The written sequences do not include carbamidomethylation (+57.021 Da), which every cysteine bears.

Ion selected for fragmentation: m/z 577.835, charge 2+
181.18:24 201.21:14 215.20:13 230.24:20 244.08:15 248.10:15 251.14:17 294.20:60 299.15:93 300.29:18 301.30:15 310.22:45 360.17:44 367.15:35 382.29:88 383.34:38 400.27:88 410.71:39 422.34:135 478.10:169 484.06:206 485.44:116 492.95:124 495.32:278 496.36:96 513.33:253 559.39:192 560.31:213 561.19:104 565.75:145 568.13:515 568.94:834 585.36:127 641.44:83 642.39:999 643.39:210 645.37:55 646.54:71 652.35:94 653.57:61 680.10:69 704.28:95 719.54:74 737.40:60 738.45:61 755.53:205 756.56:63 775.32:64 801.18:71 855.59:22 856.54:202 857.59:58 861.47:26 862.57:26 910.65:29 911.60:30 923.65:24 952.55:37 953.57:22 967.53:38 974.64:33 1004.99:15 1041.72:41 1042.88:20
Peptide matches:
1. IGQTIGYQIR[Label:13C(6)] (99%)
Modifications: a heavy SILAC label on R10 | Monoisotopic mass: 1153.6551 Da | Explained intensity: 61% | Bond coverage: 9 of 9 | From protein: 3'-5' RNA helicase YTHDC2 (YTHDC2, Q9H6S0) | Protein positions: 268-277
Identified fragments: y5 at 642.39 | precursor-H2O(2+) at 568.94 | b5-H2O at 495.32 | b5 at 513.33 | y5 iso1 at 643.39 | y8-H2O(2+) at 484.06 | y6 at 755.53 | y7 at 856.54 | y3 at 422.34 | y4 at 585.36 | y8(2+) at 492.95 | b5-H2O iso1 at 496.36 | b3 at 299.15 | b4 at 400.27 | b4-H2O at 382.29 | y6 iso1 at 756.56 | y6-NH3 at 738.45 | y2 at 294.20 | y7 iso1 at 857.59 | y9 at 1041.72 | y8-NH3 at 967.53 | b9 at 974.64 | b8 at 861.47 | y1 at 181.18 | y9 iso1 at 1042.88

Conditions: The sample was taken from Homo sapiens. Experimental condition: strain: Flp-In T-REx 293; material: cells; time: 3 h induction. The protease used was trypsin. Run on LTQ Orbitrap Elite. Fragments were measured at unit resolution, so match them within 0.5 m/z.